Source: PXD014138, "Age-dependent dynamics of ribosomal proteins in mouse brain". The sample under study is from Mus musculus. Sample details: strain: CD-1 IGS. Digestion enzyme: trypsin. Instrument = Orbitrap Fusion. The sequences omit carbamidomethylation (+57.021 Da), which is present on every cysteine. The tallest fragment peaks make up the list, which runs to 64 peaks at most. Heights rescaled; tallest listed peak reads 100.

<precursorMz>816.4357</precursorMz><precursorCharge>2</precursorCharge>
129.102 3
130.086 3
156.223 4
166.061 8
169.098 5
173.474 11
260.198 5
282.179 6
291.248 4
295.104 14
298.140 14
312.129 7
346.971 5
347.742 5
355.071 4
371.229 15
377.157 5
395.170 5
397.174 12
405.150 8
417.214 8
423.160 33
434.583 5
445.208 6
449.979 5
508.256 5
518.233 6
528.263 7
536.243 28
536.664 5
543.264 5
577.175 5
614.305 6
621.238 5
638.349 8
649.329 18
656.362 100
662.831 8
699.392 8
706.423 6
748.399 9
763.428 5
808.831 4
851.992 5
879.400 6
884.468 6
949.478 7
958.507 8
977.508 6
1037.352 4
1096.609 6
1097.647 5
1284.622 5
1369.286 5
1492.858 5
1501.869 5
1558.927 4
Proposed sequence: (fo)-HEQILVLDPPSDLK, 90%
Molecular formula: C73H118N18O24 | Theoretical neutral mass: 1630.8566 Da | Precursor mass error: +0.1 ppm | Explained intensity: 54% | Cleavages seen: 8 of 13 | Protein match: Vesicle-associated membrane protein-associated protein A (Vapa, Q9WV55) | Protein positions: 11-24 | Taxon: Mus musculus
Peak assignments:
ion	m/z
y1-H2O	129.102
y1-NH3	130.086
b1	166.061
y2	260.198
b2	295.104
a3	395.170
DPPS internal	397.174
b3-H2O	405.150
b3	423.160
b4-H2O	518.233
b4	536.243
y6-H2O	638.349
b5	649.329
y6	656.362
b6	748.399
y8	884.468
b8-H2O	958.507
y10	1096.609